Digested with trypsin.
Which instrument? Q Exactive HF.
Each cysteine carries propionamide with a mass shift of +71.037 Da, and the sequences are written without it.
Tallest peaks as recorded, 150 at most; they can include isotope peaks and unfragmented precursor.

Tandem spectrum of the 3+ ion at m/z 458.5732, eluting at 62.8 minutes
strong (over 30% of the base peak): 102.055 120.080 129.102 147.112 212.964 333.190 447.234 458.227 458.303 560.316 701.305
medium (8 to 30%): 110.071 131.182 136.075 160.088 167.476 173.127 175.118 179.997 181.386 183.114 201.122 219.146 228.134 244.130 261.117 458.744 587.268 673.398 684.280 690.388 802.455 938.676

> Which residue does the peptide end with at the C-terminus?
Lysine, i.e. K.

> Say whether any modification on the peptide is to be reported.
Yes, it has deamidation on N2.

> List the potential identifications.
KN(deam)DVENILNWK (0.95)

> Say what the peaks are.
{"560.32": "y4+", "129.10": "y1-H2O+", "447.23": "y3+", "102.06": "imm E", "701.31": "b6+", "147.11": "y1+", "333.19": "y2+", "228.13": "int. NI", "587.27": "b5+", "684.28": "b6-NH3+", "244.13": "b2+", "673.40": "y5+"}

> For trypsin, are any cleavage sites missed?
1 missed, following K1.

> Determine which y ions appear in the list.
y1, y2, y3, y4 and y5.

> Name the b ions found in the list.
b2, b5 and b6.